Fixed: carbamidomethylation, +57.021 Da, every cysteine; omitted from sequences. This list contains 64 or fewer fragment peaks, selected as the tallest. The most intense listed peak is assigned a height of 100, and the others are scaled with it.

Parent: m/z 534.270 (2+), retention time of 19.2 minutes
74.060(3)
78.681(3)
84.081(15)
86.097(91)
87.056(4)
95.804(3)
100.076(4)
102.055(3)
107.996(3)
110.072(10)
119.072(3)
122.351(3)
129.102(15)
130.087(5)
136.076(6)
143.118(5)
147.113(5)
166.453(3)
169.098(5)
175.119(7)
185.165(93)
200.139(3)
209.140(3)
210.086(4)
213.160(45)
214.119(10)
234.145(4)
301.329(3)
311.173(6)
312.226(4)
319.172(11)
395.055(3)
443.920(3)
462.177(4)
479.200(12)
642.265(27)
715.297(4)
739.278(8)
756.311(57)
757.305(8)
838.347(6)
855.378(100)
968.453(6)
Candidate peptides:
- VIVNYCGSR | confident, 99%
PTMs: only the fixed ones | Elemental formula: C45H74N14O14S | Calculated monoisotopic mass: 1066.5230 Da | Matched intensity: 79% | Bond coverage: 7 of 8 | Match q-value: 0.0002 | Protein: 3-oxoacyl-[acyl-carrier-protein] reductase (fabG, B0MI41) | Position in protein: 31-39 | Protein's organism: Anaerostipes caccae | Observed mass: 1066.525 Da | Order not fixed by the main ion series: G7-S8
Fragment matches:
855.378	y7
185.165	a2
86.097	L/I immonium
756.311	y6
213.160	b2
642.265	y5
479.200	y4
319.172	y3
214.119	internal VN
739.278	y6-NH3
175.119	y1
136.076	Y immonium
838.347	y7-NH3
968.453	y8
312.226	b3
87.056	N immonium
462.177	y4-NH3

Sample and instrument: Species in the dataset: Anaerostipes caccae and Pseudoramibacter alactolyticus. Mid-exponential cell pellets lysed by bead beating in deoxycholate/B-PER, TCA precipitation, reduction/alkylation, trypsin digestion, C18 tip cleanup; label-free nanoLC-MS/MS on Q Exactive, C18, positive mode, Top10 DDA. Experimental condition: material: cells; time: mid-exponential phase. Protein cleavage by trypsin. MS2 spectra: HCD, acquired on Q Exactive.